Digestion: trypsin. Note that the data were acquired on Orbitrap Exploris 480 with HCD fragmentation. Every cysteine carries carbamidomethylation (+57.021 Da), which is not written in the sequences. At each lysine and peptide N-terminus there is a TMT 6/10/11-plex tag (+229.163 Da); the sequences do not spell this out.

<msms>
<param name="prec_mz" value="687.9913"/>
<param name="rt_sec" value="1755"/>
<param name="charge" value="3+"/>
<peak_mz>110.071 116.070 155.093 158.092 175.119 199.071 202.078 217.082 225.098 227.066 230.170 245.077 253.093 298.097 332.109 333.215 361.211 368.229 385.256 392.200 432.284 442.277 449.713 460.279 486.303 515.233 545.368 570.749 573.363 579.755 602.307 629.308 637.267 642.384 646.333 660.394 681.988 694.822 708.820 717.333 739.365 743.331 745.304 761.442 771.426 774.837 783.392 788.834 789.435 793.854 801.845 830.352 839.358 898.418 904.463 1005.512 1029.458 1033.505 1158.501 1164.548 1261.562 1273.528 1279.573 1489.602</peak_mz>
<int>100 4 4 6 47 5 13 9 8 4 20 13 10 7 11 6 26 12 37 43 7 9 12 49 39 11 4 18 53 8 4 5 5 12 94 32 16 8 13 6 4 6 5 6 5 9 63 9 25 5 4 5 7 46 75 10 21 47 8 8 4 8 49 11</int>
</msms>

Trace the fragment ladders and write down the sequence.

The 3+ precursor ion, m/z 687.9913, has neutral mass 2060.952 Da.

y series (read from the C-terminus; start 19.018, water plus a proton):
y1 175.119: +156.101 = R
y3 385.256: +210.137 = a gap (could be L/I + P, in either order)
y4 486.303: +101.047 = T
y5 646.333: +160.030 = C(+57.02)
y6 783.392: +137.059 = H
y7 898.418: +115.026 = D
y8 1029.458: +131.040 = M
y9 1158.501: +129.043 = E
y10 1273.528: +115.027 = D
y12 1489.602: +216.074 = a gap (could be D + T, or E + S, in either order)
Interval from the last y ion to the full peptide (MH+): 572.36 = a gap (residues unknown)

b ions read from the N-terminal end; the starting point is a proton (1.007):
b1 361.211: +360.204 = M with the terminal +229.16
b2 460.279: +99.068 = V
b3 573.363: +113.084 = L/I
b4 660.394: +87.031 = S
b5 789.435: +129.041 = E
b6 904.463: +115.028 = D
b7 1033.505: +129.042 = E
b8 1164.548: +131.043 = M
b9 1279.573: +115.025 = D

These singly charged ions give only part of the sequence: MVLSEDEMDHCT{210.137}R. L = Leu or Ile.

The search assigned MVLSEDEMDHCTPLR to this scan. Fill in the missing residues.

210.137 Da is PL, whose residues add up to 210.137.
Calculated mass 2060.953 Da; observed 2060.952 Da.

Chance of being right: 99%
Fragment matches: 110.071 = immonium H; 158.092 = y1-NH3; 175.119 = y1; 199.071 = internal SE-H2O; 217.082 = internal SE; 225.098 = internal DH-CO; 227.066 = internal ED-H2O; 230.170 = whole tag; 245.077 = internal ED; 253.093 = internal DH; 298.097 = internal HC; 332.109 = internal SED; 333.215 = a1; 361.211 = b1; 368.229 = y3-NH3; 385.256 = y3; 392.200 = y6^2+; 432.284 = a2; 449.713 = y7^2+; 460.279 = b2; 486.303 = y4; 515.233 = y8^2+; 545.368 = a3; 570.749 = y9-H2O^2+; 573.363 = b3; 579.755 = y9^2+; 629.308 = y5-NH3; 637.267 = y10^2+; 642.384 = b4-H2O; 646.333 = y5; 660.394 = b4; 681.988 = prec-H2O^3+; 708.820 = b10^2+; 745.304 = y12^2+; 761.442 = a5; 771.426 = b5-H2O; 783.392 = y6; 788.834 = b11^2+; 789.435 = b5; 801.845 = y13^2+; 830.352 = b12-H2O^2+; 839.358 = b12^2+; 898.418 = y7; 904.463 = b6; 1005.512 = a7; 1029.458 = y8; 1033.505 = b7; 1158.501 = y9; 1164.548 = b8; 1261.562 = b9-H2O; 1273.528 = y10; 1279.573 = b9; 1489.602 = y12